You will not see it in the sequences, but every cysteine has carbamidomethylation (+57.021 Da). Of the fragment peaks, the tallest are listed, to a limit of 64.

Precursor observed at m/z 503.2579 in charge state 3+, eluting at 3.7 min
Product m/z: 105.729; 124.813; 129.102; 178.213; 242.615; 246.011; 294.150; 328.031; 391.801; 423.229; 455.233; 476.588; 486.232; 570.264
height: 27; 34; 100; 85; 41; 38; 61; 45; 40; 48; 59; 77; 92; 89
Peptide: KQNDIPNKFEM[Oxidation]K (90%)
Monoisotopic mass: 1506.7501 Da; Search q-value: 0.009
Fragment matches:
y1-H2O	129.102
y2	294.150
y7-CH4SO++	423.229
y7++	455.233
b4	486.232
y4	570.264

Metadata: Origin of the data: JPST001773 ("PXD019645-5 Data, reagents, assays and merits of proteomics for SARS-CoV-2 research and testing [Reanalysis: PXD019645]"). Proteolysis was carried out with trypsin. Instrument used: Orbitrap Fusion Lumos.